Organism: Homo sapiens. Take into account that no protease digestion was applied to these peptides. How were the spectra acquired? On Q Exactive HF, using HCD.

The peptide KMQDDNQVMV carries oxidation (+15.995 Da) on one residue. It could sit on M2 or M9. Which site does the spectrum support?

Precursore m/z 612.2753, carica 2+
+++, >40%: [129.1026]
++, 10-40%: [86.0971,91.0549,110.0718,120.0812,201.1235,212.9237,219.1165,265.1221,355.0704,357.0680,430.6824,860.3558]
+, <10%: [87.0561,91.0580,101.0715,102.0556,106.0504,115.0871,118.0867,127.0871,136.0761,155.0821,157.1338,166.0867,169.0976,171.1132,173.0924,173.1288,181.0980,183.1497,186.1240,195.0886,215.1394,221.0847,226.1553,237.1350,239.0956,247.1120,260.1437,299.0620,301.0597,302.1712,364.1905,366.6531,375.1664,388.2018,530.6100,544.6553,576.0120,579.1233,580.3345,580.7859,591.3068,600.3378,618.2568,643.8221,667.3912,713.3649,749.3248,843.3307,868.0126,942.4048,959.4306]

Site = M9; peptide = KMQDDNQVM[Oxidation]V. Localization to M9 is in line with y2 at 265.1221, b7^2 at 430.6824 and b7 at 860.3558; localization to M2 is not.

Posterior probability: 99%
Peak identities: Imm-N (87.0561), Imm-Q (101.0715), y1 (118.0867), y2-64 (201.1235), y2-18 (247.1120), b2 (260.1437), y2 (265.1221), y3 (364.1905), b6^2 (366.6531), b3 (388.2018), b7^2 (430.6824), b5 (618.2568), b7-17 (843.3307), b7 (860.3558), b8-17 (942.4048), b8 (959.4306)